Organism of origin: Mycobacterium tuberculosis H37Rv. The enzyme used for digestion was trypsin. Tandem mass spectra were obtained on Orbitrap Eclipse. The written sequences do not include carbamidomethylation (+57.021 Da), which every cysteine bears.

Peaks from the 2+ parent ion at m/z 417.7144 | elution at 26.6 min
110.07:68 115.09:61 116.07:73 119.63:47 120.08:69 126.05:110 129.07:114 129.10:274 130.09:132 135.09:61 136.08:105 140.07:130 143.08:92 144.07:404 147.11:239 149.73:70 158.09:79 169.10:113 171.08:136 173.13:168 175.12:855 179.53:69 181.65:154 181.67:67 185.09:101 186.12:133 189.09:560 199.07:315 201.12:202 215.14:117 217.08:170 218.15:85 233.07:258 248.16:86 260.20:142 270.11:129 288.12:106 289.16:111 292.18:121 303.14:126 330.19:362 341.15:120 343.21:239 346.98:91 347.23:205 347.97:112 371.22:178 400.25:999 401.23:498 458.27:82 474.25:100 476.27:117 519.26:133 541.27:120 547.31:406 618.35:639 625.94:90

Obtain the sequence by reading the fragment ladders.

Neutral precursor mass: 833.414 Da, from m/z 417.7144 at charge 2+.

Stepping through the y ions from the C-terminus, beginning from water plus a proton (19.018):
y1 147.11: +128.09 = K
y2 260.20: +113.09 = L/I
y3 347.23: +87.03 = S
y4 476.27: +129.04 = E
y5 547.31: +71.04 = A
y6 618.35: +71.04 = A
From the last y ion to the whole peptide (MH+): 216.07 = perhaps D + T, or E + S (order unknown)

Here is the b series, read from the N-terminus and starting from a proton (1.007):
b2 217.08: +216.07 = perhaps D + T, or E + S (order unknown)
b3 288.12: +71.04 = A

From these steps alone: [216.07]AAESLK. Mass does not tell L from I, so L stands for either.

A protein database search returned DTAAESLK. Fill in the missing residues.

The gap of 216.07 is DT, calculated 216.075.
The whole peptide comes to 833.413 Da, against 833.414 measured.

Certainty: very strong
What each peak is:
- 129.10: y1-H2O
- 130.09: y1-NH3
- 147.11: y1
- 189.09: a2
- 199.07: b2-H2O
- 217.08: b2
- 260.20: y2
- 270.11: b3-H2O
- 288.12: b3
- 341.15: b4-H2O
- 347.23: y3
- 458.27: y4-H2O
- 476.27: y4
- 547.31: y5
- 618.35: y6